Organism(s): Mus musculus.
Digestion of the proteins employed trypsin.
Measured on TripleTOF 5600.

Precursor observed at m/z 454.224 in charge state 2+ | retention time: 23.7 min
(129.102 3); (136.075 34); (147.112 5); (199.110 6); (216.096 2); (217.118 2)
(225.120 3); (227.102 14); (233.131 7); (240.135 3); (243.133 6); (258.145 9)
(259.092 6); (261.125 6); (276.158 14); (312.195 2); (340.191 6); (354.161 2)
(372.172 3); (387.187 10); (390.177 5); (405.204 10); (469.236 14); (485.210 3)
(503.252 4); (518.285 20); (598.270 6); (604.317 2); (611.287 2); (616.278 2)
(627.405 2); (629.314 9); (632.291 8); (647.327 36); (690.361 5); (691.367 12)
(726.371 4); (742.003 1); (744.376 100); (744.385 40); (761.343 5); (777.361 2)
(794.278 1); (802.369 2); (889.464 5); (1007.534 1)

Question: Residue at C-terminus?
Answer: Residue: lysine (K).

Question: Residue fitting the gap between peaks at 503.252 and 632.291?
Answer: A difference of 129.039 is observed; it matches glutamate (E), residue mass 129.043.

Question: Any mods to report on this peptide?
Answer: Negative.

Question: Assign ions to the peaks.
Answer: 147.112: y1, 276.158: y2, 405.204: y3, 518.285: y4, 647.327: y5, 744.376: y6, 261.125: b2, 503.252: b4, 632.291: b5, 761.343: b6, 129.102: y1-H2O, 258.145: y2-H2O, 387.187: y3-H2O, 629.314: y5-H2O, 726.371: y6-H2O, 233.131: a2, 199.110: int PE-CO, 227.102: int PE, 243.133: int EI, 259.092: int EE, 340.191: int PEI, 598.270: int PEIEE, 136.075: immonium Y

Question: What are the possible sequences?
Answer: YPEIEEK (prob. 0.99)